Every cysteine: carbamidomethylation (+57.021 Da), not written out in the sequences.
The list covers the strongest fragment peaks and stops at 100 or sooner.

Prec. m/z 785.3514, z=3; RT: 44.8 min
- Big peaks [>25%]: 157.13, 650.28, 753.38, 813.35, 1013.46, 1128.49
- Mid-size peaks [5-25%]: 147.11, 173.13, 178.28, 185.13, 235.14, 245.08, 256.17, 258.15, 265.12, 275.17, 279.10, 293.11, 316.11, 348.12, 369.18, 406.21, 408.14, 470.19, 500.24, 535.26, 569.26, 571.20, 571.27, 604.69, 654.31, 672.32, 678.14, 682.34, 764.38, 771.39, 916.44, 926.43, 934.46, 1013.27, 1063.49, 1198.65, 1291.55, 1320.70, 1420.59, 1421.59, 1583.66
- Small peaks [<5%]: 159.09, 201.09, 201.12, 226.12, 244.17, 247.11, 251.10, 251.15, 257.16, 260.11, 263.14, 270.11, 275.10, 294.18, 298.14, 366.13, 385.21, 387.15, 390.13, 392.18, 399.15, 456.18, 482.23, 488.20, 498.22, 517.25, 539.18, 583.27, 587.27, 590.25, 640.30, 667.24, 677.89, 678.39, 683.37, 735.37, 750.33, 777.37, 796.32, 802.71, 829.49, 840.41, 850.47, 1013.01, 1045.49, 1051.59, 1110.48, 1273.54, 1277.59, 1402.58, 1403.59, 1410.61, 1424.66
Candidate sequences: {"ALAEDATVYEYDSIYDEMQK": "99%"}
Precursor error: +0.7 ppm
Explained intensity: 77%
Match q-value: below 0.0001
Taxon: Homo sapiens
Observed mass: 2353.032 Da
Ions assigned: {"y6": 813.35, "y5": 650.28, "y9": 1128.49, "y8": 1013.46, "b8-H2O": 753.38, "a2": 157.13, "y10": 1291.55, "y7": 926.43, "int. YE": 293.11, "b2": 185.13, "y4": 535.26, "y3": 406.21, "b7-H2O": 654.31, "b8": 771.39, "int. YD": 279.10, "int. EYD": 408.14, "y1": 147.11, "b7": 672.32, "y12": 1583.66, "int. TV-CO": 173.13, "b10": 1063.49, "int. YE-CO": 265.12, "y2-NH3": 258.15, "y2": 275.17, "int. AED": 316.11, "y11 isotope": 1421.59, "y11": 1420.59, "b9-H2O": 916.44, "b9": 934.46, "int. VY-CO": 235.14, "b3": 256.17, "int. YDS-H2O": 348.12, "int. YEYD": 571.20, "b6": 571.27, "b5": 500.24, "int. ED": 245.08, "int. AE": 201.09, "int. MQ": 260.11, "y2-H2O": 257.16, "int. TV": 201.12, "y10-H2O": 1273.54, "int. YD-CO": 251.10, "int. EYD-H2O": 390.13, "b10-H2O": 1045.49, "y11-H2O isotope": 1403.59, "y11-H2O": 1402.58, "int. YDS": 366.13, "int. YE-H2O": 275.10, "int. VY": 263.14, "int. AEDA": 387.15, "y6-NH3": 796.32, "b4": 385.21, "int. YDEM": 539.18, "b13-H2O": 1410.61, "y4-H2O": 517.25, "int. YEY": 456.18, "int. VYE": 392.18, "y9-H2O": 1110.48, "b5-H2O": 482.23}

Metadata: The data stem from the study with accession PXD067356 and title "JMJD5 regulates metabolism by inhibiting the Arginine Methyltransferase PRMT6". Species listed for the study: Homo sapiens and Mus musculus. Sample conditions: genotype: JMJD5 catalytically dead mutant. Protease: trypsin. Instrument used: Orbitrap Fusion Lumos. Fragmentation used: HCD.